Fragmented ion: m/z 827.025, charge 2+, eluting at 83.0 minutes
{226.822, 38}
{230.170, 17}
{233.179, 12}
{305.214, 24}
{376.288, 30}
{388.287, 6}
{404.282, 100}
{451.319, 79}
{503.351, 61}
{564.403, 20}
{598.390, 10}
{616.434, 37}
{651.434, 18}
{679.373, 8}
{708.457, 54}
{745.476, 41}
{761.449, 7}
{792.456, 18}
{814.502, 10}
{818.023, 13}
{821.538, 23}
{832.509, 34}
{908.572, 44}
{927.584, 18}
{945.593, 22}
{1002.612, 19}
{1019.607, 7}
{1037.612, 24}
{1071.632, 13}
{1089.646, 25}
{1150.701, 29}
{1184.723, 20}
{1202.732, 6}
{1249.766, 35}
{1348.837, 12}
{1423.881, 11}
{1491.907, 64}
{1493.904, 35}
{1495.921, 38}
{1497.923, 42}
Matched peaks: 451.319 -> y1, 564.403 -> y2, 651.434 -> y3, 708.457 -> y4, 821.538 -> y5, 908.572 -> y6, 1037.612 -> y7, 1150.701 -> y8, 1249.766 -> y9, 404.282 -> b1, 503.351 -> b2, 616.434 -> b3, 745.476 -> b4, 832.509 -> b5, 945.593 -> b6, 1002.612 -> b7, 1089.646 -> b8, 1202.732 -> b9, 1019.607 -> y7-18, 814.502 -> b5-18, 927.584 -> b6-18, 1071.632 -> b8-18, 1184.723 -> b9-18, 376.288 -> a1, 818.023 -> parent-18^2, 305.214 -> cleaved tag
Rank 1: (+304.21)-VVLESLGSIK(+304.21)
Estimated probability: 0.99
Modified residues: a TMTpro tag on the N-terminus and a TMTpro tag on K10
Chemical formula: C63[13C]14H135N13[15N]4O21
Theoretical neutral mass: 1652.0370 Da
Explained intensity: 72%
Order not shown by the fragments: none

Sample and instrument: Proteins were proteolysed with trypsin. The instrument used was Orbitrap Fusion Lumos.